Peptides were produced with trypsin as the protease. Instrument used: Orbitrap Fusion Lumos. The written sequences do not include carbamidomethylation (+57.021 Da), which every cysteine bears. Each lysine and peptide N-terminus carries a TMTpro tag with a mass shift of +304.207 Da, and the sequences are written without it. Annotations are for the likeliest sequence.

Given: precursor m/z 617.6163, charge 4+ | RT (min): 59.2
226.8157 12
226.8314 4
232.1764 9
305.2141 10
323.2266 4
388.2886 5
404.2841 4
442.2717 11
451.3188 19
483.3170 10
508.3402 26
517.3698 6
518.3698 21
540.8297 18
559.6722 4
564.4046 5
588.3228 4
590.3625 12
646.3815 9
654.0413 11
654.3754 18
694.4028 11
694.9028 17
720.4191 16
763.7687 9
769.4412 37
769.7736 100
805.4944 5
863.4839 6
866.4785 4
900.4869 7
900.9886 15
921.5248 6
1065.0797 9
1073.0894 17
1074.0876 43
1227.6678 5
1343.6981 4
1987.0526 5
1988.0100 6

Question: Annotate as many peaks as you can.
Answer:
mz,ion
451.3188,y1 +K
508.3402,y2 +G
720.4191,y4 +PD
588.3228,y8++
694.4028,y10++ +VL
483.3170,b3++ +KLD
540.8297,b4++ +D
590.3625,b5++ +V
559.6722,b9+++
654.0413,b12+++ +APD
305.2141,whole tag
654.3754,b12+++ iso1
694.9028,y10++ iso1

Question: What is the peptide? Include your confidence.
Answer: KLDDVLNNRAPDGK (very high)

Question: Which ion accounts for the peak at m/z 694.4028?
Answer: m/z: 694.4028 | Ion: y10++ | Description: the last 10 residues (VLNNRAPDGK), charge 2+

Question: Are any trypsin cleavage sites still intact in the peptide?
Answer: Total missed: 2 (after K1 and R9).

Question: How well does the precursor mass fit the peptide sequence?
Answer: A theoretical m/z of 617.6167 puts the error at -0.6 ppm.